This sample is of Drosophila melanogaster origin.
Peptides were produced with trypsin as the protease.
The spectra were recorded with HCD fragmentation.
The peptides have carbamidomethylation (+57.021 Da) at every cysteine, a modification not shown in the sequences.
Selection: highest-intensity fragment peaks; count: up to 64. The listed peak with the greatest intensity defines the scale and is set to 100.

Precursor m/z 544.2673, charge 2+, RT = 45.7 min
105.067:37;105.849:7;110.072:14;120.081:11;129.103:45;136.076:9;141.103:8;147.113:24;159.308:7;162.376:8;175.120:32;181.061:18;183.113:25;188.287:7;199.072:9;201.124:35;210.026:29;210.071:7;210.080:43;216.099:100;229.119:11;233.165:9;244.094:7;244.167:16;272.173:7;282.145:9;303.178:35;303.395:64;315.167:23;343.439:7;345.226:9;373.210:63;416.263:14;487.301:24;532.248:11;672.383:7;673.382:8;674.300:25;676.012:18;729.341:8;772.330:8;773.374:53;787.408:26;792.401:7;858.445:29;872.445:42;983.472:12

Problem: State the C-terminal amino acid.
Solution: Lysine, K.

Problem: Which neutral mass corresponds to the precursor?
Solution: In daltons, 1086.520, from (m/z − 1.00728) × 2.

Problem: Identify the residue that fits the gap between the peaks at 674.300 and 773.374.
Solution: The gap comes to 99.074. The residue that fits is valine (V), residue mass 99.068.

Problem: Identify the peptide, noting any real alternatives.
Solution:
#1 SQVVEGDPEK: very high

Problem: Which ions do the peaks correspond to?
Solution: 129.103: y1-H2O | 147.113: y1 | 199.072: b2-NH3 | 216.099: b2 | 315.167: b3 | 373.210: y3 | 674.300: y6 | 773.374: y7 | 872.445: y8 | 983.472: y9-NH3

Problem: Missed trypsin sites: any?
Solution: The peptide contains none.

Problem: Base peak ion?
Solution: That's b2 at m/z 216.099, in other words the first 2 residues (SQ), charge 1+.

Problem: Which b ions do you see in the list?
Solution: b2 and b3.